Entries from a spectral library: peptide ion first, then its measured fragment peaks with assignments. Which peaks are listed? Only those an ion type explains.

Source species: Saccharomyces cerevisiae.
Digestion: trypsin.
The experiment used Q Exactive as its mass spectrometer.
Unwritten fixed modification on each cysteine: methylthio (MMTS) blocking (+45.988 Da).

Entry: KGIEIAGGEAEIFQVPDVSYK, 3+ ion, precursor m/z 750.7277
201.09 , 54 [int. EA]
213.09 , 47 [int. PD]
233.16 , 30 [int. IF-CO]
261.16 , 28 [int. IF]
276.13 , 166 [int. FQ]
310.17 , 27 [y2]
312.15 , 98 [int. VPD]
354.68 , 35 [y6²⁺]
375.20 , 34 [int. FQV]
397.21 , 120 [y3]
399.19 , 46 [int. PDVS]
496.27 , 156 [y4]
528.27 , 30 [b11²⁺]
541.33 , 41 [b5]
611.31 , 32 [y5]
612.37 , 50 [b6]
708.35 , 1000 [y6]
807.42 , 324 [y7]
855.45 , 197 [b9]
908.48 , 37 [b10-H2O]
917.47 , 31 [y8-H2O]
918.45 , 174 [y8-NH3]
926.49 , 184 [b10]
935.48 , 129 [y8]
1037.53 , 48 [b11-H2O]
1038.51 , 30 [b11-NH3]
1055.54 , 672 [b11]
1082.55 , 221 [y9]
1168.62 , 297 [b12]
1315.69 , 44 [b13]
How sure: 0.99

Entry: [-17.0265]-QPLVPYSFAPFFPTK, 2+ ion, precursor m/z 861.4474
120.08 , 444 [imm F]
129.10 , 466 [y1-H2O]
136.08 , 250 [imm Y]
147.11 , 64 [y1]
181.10 , 62 [a2]
209.09 , 41 [b2]
217.13 , 59 [int. PF-CO]
233.13 , 640 [int. PY-CO]
245.13 , 152 [int. PF]
261.12 , 242 [int. PY]
294.18 , 696 [a3]
322.17 , 80 [b3]
327.20 , 83 [y3-H2O]
330.14 , 149 [int. PYS-H2O]
345.21 , 698 [y3]
348.15 , 208 [int. PYS]
392.20 , 66 [int. PFF]
393.25 , 671 [a4]
421.24 , 240 [b4]
492.28 , 234 [y4]
566.26 , 215 [int. PYSFA]
736.40 , 968 [y6]
807.44 , 305 [y7]
954.50 , 160 [y8]
1041.54 , 432 [y9]
1204.60 , 194 [y10]
1301.65 , 1000 [y11]
How sure: 0.99